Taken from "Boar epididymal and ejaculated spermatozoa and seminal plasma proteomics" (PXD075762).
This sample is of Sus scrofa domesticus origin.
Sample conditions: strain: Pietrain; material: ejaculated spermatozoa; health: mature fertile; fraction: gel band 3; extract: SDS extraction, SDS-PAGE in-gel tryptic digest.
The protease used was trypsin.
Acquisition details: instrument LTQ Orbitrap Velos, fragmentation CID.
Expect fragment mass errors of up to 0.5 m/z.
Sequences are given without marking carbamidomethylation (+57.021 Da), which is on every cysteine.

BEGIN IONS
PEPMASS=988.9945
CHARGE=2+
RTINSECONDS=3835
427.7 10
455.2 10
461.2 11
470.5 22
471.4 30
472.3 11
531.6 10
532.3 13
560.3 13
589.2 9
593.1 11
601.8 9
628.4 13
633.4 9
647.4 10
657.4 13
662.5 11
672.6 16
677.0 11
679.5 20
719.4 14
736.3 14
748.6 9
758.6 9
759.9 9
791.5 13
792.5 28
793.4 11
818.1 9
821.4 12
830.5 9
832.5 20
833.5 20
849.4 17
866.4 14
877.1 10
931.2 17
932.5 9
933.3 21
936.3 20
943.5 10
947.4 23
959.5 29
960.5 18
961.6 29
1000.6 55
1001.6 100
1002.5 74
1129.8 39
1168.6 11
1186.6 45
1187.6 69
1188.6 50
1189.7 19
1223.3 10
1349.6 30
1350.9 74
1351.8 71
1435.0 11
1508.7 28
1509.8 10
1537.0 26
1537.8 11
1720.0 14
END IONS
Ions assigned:
- y4, 470.5
- b5, 628.4
- y6, 672.6
- b6, 791.5
- b7-H2O, 830.5
- y7, 832.5
- b8-H2O, 959.5
- y9, 1000.6
- y10, 1129.8
- y11-H2O, 1168.6
- y11, 1186.6
- y12, 1349.6
Peptide matches:
#1 AIEQWYGEPACTTPILK: 90%
Mods: only the fixed ones | Matched intensity: 21% | Bonds covered: 7 of 16 | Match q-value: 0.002 | Order not fixed by the main ion series: A1-W5, P9-A10, P14-K17